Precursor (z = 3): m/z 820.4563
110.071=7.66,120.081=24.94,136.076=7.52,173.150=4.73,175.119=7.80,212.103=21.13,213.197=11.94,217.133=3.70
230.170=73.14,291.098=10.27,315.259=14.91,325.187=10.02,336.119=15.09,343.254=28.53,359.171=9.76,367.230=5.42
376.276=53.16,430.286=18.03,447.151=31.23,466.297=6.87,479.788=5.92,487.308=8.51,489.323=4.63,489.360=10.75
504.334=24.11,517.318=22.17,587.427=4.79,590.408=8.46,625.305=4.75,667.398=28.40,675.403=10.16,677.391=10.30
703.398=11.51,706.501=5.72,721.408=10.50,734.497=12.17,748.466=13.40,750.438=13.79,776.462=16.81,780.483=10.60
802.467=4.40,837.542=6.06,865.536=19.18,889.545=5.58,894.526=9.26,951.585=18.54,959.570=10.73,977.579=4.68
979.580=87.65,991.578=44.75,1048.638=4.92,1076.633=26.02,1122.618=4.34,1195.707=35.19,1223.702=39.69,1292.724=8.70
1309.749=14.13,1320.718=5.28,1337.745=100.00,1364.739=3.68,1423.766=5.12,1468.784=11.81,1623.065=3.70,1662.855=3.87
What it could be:
#1 (tmt)-K(tmt)FMNPFNMPNLYQK(tmt)	0.99
Calculated mass: 2458.3474 Da
Precursor mass error: -0.1 ppm
Explained intensity: 67%
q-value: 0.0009
Source protein: Stress-induced-phosphoprotein 1 (STIP1, P31948)
Protein positions: 123-136
Measured neutral mass: 2458.347 Da
Interpreted peaks: 376.276 y1, 504.334 y2, 667.398 y3, 780.483 y4, 894.526 y5, 991.578 y6, 1122.618 y7, 587.427 b1, 734.497 b2, 865.536 b3, 979.580 b4, 1076.633 b5, 1223.702 b6, 1337.745 b7, 1468.784 b8, 487.308 y2-NH3, 1320.718 b7-NH3, 1662.855 b10-NH3, 706.501 a2, 837.542 a3, 951.585 a4, 1048.638 a5, 1195.707 a6, 1309.749 a7, 212.103 int NP, 325.187 int PNL, 359.171 int NPF, 120.081 immonium F, 136.076 immonium Y, 230.170 cleaved tag

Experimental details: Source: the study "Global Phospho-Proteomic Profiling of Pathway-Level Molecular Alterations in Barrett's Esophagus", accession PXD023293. The sample originates from Homo sapiens. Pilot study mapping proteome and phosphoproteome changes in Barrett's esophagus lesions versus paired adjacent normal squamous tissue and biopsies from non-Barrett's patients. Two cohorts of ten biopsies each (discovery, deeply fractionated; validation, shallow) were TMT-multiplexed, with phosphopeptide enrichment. Conditions of this sample: material: esophageal biopsy; multiplexed: Barrett's esophagus, paired adjacent normal and non-Barrett's control biopsies. The peptides come from proteins digested with trypsin. What were the spectra measured on? Q Exactive HF-X. The software merged each recognised isotope cluster into one peak at charge 1.